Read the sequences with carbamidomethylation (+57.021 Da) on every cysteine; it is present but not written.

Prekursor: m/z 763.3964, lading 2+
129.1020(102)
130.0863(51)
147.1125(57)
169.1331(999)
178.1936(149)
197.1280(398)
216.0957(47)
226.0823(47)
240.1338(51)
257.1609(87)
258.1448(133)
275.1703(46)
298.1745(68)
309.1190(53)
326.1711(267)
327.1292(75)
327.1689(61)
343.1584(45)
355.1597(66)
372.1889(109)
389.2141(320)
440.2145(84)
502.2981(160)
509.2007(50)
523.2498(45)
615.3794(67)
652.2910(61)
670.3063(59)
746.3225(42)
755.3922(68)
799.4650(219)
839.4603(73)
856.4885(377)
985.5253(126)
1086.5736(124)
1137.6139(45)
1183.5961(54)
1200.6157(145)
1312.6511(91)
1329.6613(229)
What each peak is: {"129.1020": "y1-H2O", "130.0863": "y1-NH3", "147.1125": "y1", "169.1331": "a2", "197.1280": "b2", "216.0957": "internal NT", "257.1609": "y2-H2O", "258.1448": "y2-NH3", "275.1703": "y2", "298.1745": "a3", "326.1711": "b3", "343.1584": "internal VEN", "372.1889": "y3-NH3", "389.2141": "y3", "440.2145": "b4", "502.2981": "y4", "523.2498": "b5-H2O", "615.3794": "y5", "652.2910": "b6-H2O", "670.3063": "b6", "799.4650": "y7", "839.4603": "y8-NH3", "856.4885": "y8", "985.5253": "y9", "1086.5736": "y10", "1183.5961": "y11-NH3", "1200.6157": "y11", "1312.6511": "y12-NH3", "1329.6613": "y12"}
Peptide candidates: {"PVENTEGPSLLNQK": "very strong, 99%"}
Mods: none; Monoisotopic mass: 1524.7784 Da; Protein's organism: Homo sapiens; Peptide ends: one end was not made by the enzyme

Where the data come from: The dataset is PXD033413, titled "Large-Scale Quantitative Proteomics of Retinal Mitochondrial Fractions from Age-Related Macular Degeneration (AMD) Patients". Derived from Homo sapiens. Sample conditions: material: retinal pigment epithelium, organelle-enriched fraction; clinical group: no AMD (Minnesota Grading System stage 1). Digestion: trypsin. Mass spectrometer: Orbitrap Fusion Lumos.